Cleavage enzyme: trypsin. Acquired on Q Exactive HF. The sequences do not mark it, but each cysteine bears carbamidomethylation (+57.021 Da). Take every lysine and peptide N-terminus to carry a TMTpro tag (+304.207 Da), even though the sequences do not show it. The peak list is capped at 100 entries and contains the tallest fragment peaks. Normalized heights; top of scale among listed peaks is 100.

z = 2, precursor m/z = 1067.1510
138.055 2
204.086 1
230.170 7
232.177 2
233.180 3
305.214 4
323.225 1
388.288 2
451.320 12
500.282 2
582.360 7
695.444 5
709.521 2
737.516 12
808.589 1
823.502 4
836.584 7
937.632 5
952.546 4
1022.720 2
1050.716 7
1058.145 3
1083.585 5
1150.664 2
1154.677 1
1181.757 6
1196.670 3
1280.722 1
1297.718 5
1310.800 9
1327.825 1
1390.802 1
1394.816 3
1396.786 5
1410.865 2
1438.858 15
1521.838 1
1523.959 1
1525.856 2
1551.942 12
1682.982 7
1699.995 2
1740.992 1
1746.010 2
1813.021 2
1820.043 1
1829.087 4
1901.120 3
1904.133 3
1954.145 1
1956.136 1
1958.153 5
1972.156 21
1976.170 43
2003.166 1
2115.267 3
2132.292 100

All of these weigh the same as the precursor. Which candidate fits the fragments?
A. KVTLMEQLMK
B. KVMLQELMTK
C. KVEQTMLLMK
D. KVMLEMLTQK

A, i.e. KVTLMEQLMK. Matched b and y ions by option: 18 for A, 6 for B, 10 for C and 6 for D.

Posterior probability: 99%
Explained peaks: 451.320 is y1, 582.360 is y2, 695.444 is y3, 823.502 is y4, 952.546 is y5, 1083.585 is y6, 1196.670 is y7, 1297.718 is y8, 1396.786 is y9, 737.516 is b1, 836.584 is b2, 937.632 is b3, 1050.716 is b4, 1181.757 is b5, 1310.800 is b6, 1438.858 is b7, 1551.942 is b8, 1682.982 is b9, 709.521 is a1, 808.589 is a2, 1022.720 is a4, 1410.865 is a7, 1058.145 is p-H2O^2, 305.214 is whole tag